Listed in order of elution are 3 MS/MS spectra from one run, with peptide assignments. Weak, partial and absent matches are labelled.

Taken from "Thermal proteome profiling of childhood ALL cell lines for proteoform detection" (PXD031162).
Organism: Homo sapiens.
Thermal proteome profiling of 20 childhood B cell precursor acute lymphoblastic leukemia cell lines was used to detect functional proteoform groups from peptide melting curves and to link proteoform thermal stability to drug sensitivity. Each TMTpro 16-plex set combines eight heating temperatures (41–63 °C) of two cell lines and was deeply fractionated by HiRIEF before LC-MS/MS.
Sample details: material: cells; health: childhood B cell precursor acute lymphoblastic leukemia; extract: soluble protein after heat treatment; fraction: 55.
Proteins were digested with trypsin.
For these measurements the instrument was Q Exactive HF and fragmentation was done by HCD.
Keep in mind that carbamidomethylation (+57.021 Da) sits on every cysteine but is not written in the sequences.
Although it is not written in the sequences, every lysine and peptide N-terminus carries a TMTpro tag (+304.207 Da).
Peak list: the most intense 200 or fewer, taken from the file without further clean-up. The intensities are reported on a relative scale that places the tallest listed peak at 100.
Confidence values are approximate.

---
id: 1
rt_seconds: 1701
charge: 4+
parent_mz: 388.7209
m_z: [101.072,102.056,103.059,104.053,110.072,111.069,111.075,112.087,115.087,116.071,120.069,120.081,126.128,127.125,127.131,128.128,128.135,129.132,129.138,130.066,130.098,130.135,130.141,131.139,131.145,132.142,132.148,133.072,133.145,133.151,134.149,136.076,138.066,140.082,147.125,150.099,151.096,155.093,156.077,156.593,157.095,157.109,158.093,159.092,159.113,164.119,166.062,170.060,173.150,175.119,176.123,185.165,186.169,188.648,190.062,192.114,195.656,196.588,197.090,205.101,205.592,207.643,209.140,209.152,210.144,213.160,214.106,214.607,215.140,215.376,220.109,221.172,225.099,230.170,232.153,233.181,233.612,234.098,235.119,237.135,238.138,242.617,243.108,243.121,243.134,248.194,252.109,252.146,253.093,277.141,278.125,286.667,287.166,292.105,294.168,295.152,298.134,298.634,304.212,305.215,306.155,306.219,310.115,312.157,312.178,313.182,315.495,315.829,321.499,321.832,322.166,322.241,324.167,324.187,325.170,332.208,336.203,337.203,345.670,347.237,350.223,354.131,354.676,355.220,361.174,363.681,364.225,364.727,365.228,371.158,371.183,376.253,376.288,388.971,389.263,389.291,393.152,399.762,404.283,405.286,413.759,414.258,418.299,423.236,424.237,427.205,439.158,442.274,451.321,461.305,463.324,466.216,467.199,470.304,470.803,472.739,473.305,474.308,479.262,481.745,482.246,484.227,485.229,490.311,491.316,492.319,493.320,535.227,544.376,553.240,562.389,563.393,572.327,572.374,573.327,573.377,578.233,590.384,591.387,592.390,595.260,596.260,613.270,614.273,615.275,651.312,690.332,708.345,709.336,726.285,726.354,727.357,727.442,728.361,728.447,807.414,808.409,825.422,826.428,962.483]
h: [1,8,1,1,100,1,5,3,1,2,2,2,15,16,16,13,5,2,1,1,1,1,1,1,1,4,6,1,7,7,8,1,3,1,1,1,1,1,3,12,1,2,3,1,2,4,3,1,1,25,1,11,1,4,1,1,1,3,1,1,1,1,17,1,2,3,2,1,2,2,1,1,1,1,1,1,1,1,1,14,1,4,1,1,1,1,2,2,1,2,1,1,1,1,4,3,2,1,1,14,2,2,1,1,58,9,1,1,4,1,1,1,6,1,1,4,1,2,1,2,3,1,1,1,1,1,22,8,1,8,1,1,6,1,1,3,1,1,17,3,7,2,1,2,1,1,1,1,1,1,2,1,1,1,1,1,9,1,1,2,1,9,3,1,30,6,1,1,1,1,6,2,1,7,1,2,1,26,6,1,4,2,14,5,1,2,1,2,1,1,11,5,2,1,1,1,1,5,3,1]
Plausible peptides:
* VSVHVIEGDHR - 99%
Peak assignments: imm. E 102.06 | imm. E isotope 103.06 | imm. H 110.07 | imm. H isotope 111.08 | imm. R-NH3 112.09 | reporter ion 126.13 | reporter ion 127.13 | reporter ion 127.13 | reporter ion 128.13 | reporter ion 128.14 | reporter ion 129.13 | reporter ion 129.14 | reporter ion 130.14 | reporter ion 130.14 | reporter ion 131.14 | reporter ion 131.15 | reporter ion 132.14 | reporter ion 132.15 | reporter ion 133.15 | reporter ion 133.15 | reporter ion 134.15 | y2^2 156.59 | y2^2 isotope 157.10 | y1-H2O 157.11 | y1-NH3 158.09 | y1 175.12 | y1 isotope 176.12 | internal-VI-CO 185.17 | internal-VI-CO isotope 186.17 | y3-H2O^2 205.10 | y3-NH3^2 205.59 | internal-VH-CO 209.14 | internal-VH-CO isotope 210.14 | internal-VI 213.16 | y3^2 214.11 | y3^2 isotope 214.61 | internal-IE-CO 215.14 | internal-DH-CO 225.10 | y4-H2O^2 233.61 | internal-VH 237.14 | internal-VH isotope 238.14 | y4^2 242.62 | y4^2 isotope 243.12 | internal-IE 243.13 | internal-DH 253.09 | y2-H2O 294.17 | y2-NH3 295.15 | y5-H2O^2 298.13 | y5-H2O^2 isotope 298.63 | whole tag 305.22 | internal-SVH-H2O 306.16 | whole tag isotope 306.22 | internal-GDH 310.12 | y2 312.18 | y2 isotope 313.18 | y8^3 321.50 | y8^3 isotope 321.83 | y8^3 2nd isotope 322.17 | internal-SVH 324.17 | internal-SVH isotope 325.17 | internal-VHV 336.20 | y6-H2O^2 354.68 | b4-H2O^2 355.22 | y6^2 363.68 | b4^2 364.23 | b4^2 isotope 364.73 | b4^2 2nd isotope 365.23 | a1 376.29 | b1 404.28 | b1 isotope 405.29 | b5^2 413.76 | b5^2 isotope 414.26 | internal-SVHV 423.24 | internal-SVHV isotope 424.24 | y3 427.21 | internal-EGDH 439.16 | a2 463.32 | y4-H2O 466.22 | y4-NH3 467.20 | b6^2 470.30 | b6^2 isotope 470.80 | y8-H2O^2 472.74 | b2-H2O 473.31 | b2-H2O isotope 474.31 | internal-HVIE 479.26 | y8^2 481.75 | y8^2 isotope 482.25 | y4 484.23 | y4 isotope 485.23 | b2 491.32 | b2 isotope 492.32 | b2 2nd isotope 493.32 | a3 562.39 | a3 isotope 563.39 | b3-H2O 572.37 | b3-H2O isotope 573.38 | b3 590.38 | b3 isotope 591.39 | b3 2nd isotope 592.39 | y5-H2O 595.26 | y5-H2O isotope 596.26 | y5 613.27 | y5 isotope 614.27 | y5 2nd isotope 615.28 | y6-H2O 708.35 | y6 726.35 | y6 isotope 727.36 | b4 727.44 | y6 2nd isotope 728.36 | b4 isotope 728.45 | y7-H2O 807.41 | y7 825.42 | y7 isotope 826.43 | y8 962.48

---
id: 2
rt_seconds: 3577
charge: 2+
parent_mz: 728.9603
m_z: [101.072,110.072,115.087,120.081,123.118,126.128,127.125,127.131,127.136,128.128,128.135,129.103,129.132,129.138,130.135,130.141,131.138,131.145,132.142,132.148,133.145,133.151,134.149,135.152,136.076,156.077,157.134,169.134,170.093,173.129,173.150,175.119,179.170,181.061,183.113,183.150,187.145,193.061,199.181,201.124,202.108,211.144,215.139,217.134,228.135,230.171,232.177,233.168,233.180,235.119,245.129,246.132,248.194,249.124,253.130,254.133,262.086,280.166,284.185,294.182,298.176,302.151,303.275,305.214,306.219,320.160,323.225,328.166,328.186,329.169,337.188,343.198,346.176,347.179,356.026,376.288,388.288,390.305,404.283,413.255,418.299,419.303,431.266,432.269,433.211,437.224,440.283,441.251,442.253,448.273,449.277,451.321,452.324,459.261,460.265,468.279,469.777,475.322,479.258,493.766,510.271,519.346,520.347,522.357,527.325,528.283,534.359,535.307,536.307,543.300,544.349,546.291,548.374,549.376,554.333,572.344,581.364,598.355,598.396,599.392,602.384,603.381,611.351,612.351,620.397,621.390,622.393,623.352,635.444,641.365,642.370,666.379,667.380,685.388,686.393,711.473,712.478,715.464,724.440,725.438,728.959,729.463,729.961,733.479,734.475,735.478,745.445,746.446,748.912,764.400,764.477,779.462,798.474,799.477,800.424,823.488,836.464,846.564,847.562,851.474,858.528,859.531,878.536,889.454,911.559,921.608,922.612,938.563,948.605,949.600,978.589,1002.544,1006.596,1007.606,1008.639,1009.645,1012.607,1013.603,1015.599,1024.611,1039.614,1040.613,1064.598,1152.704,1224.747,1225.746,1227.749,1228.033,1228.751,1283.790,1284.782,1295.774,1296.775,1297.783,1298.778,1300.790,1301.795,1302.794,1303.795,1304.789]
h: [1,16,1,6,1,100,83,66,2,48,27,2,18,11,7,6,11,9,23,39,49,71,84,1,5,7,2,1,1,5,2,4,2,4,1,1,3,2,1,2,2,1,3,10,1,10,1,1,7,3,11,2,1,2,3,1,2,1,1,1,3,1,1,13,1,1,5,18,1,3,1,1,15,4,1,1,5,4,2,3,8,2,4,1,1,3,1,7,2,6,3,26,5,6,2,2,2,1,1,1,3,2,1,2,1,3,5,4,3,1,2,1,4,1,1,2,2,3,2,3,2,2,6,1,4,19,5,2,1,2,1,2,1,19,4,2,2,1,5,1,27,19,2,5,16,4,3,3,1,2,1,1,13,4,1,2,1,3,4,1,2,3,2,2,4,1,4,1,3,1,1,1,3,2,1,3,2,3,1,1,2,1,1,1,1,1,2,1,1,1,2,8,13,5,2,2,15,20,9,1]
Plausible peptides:
* LTTLLCK - 80%
* LTTILCK - 10%
I/L variants: identical fragment masses.
Peak assignments, taking the likeliest candidate: reporter ion 126.13 | reporter ion 127.13 | reporter ion 127.13 | reporter ion 127.14 | reporter ion 128.13 | reporter ion 128.14 | reporter ion 129.13 | reporter ion 129.14 | reporter ion 130.14 | reporter ion 130.14 | reporter ion 131.14 | reporter ion 131.15 | reporter ion 132.14 | reporter ion 132.15 | reporter ion 133.15 | reporter ion 133.15 | reporter ion 134.15 | reporter ion 135.15 | whole tag 305.21 | whole tag isotope 306.22 | a1 390.31 | b1 418.30 | b1 isotope 419.30 | y1 451.32 | y1 isotope 452.32 | b2 519.35 | b3-H2O 602.38 | y2 611.35 | y2 isotope 612.35 | b3 620.40 | b4-H2O 715.46 | y3 724.44 | y3 isotope 725.44 | precursor^2 728.96 | precursor^2 isotope 729.46 | precursor^2 2nd isotope 729.96 | b4 733.48 | b5 846.56 | y5 938.56 | b6 1006.60 | b6 isotope 1007.61 | y6 1039.61 | y6 isotope 1040.61

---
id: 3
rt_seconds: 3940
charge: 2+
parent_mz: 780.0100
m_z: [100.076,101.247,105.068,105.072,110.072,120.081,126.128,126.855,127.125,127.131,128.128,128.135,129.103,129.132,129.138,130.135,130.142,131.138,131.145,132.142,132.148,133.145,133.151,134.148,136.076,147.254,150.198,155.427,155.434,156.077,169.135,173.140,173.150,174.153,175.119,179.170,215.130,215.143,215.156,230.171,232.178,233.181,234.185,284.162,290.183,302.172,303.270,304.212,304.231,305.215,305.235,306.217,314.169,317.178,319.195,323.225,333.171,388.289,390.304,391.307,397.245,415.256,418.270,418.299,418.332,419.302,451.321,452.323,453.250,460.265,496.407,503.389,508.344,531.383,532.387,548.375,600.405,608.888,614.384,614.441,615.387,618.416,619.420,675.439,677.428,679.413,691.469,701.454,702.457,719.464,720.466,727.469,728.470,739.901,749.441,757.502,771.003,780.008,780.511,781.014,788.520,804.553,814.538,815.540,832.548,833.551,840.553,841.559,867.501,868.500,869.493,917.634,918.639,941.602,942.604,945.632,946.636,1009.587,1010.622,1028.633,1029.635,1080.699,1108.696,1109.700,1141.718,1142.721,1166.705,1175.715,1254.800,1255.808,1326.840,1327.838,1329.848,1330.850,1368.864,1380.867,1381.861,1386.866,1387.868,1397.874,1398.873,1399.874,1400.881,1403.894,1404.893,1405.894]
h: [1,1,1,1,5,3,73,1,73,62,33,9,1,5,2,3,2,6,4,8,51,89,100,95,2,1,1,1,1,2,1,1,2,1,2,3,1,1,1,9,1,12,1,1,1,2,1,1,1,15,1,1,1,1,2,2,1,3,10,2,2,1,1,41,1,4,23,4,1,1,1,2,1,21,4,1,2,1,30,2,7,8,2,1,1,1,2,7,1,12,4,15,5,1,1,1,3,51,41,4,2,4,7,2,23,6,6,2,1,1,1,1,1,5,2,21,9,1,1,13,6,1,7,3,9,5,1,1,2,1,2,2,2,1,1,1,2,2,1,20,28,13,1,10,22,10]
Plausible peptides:
* LISTLIYK - 99%
Peak assignments: reporter ion 126.13 | reporter ion 127.13 | reporter ion 127.13 | reporter ion 128.13 | reporter ion 128.14 | reporter ion 129.13 | reporter ion 129.14 | reporter ion 130.14 | reporter ion 130.14 | reporter ion 131.14 | reporter ion 131.15 | reporter ion 132.14 | reporter ion 132.15 | reporter ion 133.15 | reporter ion 133.15 | reporter ion 134.15 | imm. Y 136.08 | internal-IST-H2O 284.16 | internal-IST 302.17 | whole tag 305.22 | whole tag isotope 306.22 | a1 390.30 | a1 isotope 391.31 | internal-ISTL 415.26 | b1 418.30 | b1 isotope 419.30 | y1 451.32 | y1 isotope 452.32 | a2 503.39 | b2 531.38 | b2 isotope 532.39 | b3-H2O 600.41 | y2 614.38 | y2 isotope 615.39 | b3 618.42 | b3 isotope 619.42 | a4 691.47 | b4-H2O 701.45 | b4-H2O isotope 702.46 | b4 719.46 | b4 isotope 720.47 | y3 727.47 | y3 isotope 728.47 | precursor-H2O^2 771.00 | precursor^2 780.01 | precursor^2 isotope 780.51 | precursor^2 2nd isotope 781.01 | a5 804.55 | b5-H2O 814.54 | b5-H2O isotope 815.54 | b5 832.55 | b5 isotope 833.55 | y4 840.55 | y4 isotope 841.56 | a6 917.63 | a6 isotope 918.64 | y5 941.60 | y5 isotope 942.60 | b6 945.63 | b6 isotope 946.64 | y6-H2O 1010.62 | y6 1028.63 | y6 isotope 1029.64 | a7 1080.70 | b7 1108.70 | b7 isotope 1109.70 | y7 1141.72 | y7 isotope 1142.72